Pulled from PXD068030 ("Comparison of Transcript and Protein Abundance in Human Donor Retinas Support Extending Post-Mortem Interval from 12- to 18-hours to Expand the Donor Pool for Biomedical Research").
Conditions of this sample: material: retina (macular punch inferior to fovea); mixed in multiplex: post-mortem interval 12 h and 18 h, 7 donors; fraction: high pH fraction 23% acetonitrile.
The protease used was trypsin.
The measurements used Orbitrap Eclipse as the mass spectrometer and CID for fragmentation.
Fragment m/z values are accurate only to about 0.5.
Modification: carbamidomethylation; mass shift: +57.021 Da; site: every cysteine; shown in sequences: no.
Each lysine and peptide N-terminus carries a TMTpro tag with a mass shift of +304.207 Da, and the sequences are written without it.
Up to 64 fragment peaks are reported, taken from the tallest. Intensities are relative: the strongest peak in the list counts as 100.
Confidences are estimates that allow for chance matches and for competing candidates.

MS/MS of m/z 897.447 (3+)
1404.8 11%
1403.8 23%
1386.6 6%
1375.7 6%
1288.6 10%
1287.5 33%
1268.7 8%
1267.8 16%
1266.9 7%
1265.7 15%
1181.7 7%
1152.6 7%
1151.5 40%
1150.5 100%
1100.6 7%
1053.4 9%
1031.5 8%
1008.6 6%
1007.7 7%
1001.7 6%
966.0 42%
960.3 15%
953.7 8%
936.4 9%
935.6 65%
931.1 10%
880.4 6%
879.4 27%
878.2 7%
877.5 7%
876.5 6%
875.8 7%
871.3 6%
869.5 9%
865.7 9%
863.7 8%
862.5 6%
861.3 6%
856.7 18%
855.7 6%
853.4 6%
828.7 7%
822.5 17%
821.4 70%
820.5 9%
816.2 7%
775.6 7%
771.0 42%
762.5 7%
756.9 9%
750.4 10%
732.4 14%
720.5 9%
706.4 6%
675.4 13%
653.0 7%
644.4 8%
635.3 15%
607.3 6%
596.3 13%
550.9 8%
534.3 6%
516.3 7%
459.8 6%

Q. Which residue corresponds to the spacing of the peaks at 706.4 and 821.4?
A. Difference 115.0, in line with aspartate (D) (residue mass 115.0).

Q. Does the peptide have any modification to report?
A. None to report.

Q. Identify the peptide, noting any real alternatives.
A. SSLNDPLCLVHPSSETCNSIR
Conf.: 0.99
Competing matches: -

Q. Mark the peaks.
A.
- b8(2+), 596.3
- y11-H2O(2+), 635.3
- y11(2+), 644.4
- b4, 706.4
- y6 or y13(2+), 750.4
- b11(2+), 771.0
- b5, 821.4
- b5 13C, 822.5
- y7-H2O, 861.3
- y7, 879.4
- y7 13C, 880.4
- y16(2+), 935.6
- b7, 1031.5
- y9, 1053.4
- y10, 1150.5
- y10 13C, 1151.5
- y11, 1287.5
- y11 13C, 1288.6
- y12, 1386.6
- b10, 1403.8
- b10 13C, 1404.8

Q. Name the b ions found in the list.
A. b4, b5, b7, b8, b10 and b11.